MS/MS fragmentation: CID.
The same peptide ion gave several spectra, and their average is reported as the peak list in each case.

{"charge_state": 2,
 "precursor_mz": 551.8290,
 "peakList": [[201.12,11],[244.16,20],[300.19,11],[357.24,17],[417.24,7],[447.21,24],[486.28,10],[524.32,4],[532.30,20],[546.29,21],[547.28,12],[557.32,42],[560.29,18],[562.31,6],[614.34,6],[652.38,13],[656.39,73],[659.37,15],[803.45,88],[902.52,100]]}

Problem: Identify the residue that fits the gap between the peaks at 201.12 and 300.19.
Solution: Delta = 99.07; match: valine (V) (residue mass 99.07).

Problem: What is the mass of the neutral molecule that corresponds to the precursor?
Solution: From (m/z − 1.00728) × 2 we get 1101.643 Da.

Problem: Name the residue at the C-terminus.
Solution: The residue is lysine (K).

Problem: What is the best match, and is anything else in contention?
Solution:
1. TVVFVAELPK (confidence 99%)

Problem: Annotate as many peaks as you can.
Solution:
244.16,y2
357.24,y3
486.28,y4
557.32,y5
656.39,y6
803.45,y7
902.52,y8
201.12,b2
300.19,b3
417.24,internal-VFVA
447.21,internal-FVAE

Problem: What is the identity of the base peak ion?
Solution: Ion y8 is the peak at m/z 902.52: the last 8 residues (VFVAELPK), charge 1+.